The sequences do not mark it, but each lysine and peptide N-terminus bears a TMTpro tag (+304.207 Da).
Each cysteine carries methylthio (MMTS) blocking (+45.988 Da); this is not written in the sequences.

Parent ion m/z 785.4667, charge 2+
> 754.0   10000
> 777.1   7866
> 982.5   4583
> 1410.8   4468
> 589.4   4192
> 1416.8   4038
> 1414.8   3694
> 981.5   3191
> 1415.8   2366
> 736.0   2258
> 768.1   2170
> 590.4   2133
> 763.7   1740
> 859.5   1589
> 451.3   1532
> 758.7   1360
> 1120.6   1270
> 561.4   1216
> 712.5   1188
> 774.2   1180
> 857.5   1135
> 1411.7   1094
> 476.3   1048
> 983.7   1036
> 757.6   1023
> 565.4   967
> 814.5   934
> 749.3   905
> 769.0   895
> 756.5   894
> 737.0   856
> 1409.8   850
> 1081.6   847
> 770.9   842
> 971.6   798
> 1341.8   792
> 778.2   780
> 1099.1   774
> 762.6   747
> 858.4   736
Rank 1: GGGLPATFNK
Chance of being right: 99%
Competing matches: none in contention
Modified residues: only the fixed ones | Monoisotopic mass: 1568.9172 Da | Error: +1.1 ppm | Bond coverage: 6 of 9 | Protein: Zinc finger protein 462 (ZNF462, Q96JM2) | Position in protein: 997-1006 | Neutral mass: 1568.919 Da
Peak assignments: {"451.3": "y1", "565.4": "y2", "712.5": "y3", "981.5": "y6", "476.3": "b3", "589.4": "b4", "757.6": "b6", "561.4": "a4", "590.4": "b4 isotope"}

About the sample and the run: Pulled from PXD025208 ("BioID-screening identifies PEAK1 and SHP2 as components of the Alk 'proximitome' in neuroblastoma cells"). The sample originates from Homo sapiens. Recorded for this sample: strain: neuroblastoma cell line expressing inducible ALK-BirA*; material: cells; extract: streptavidin pull-down of biotinylated proteins. Proteins were proteolysed with trypsin. Instrument and fragmentation method: Orbitrap Fusion Lumos, CID. Fragments were measured at unit resolution, so match them within 0.5 m/z.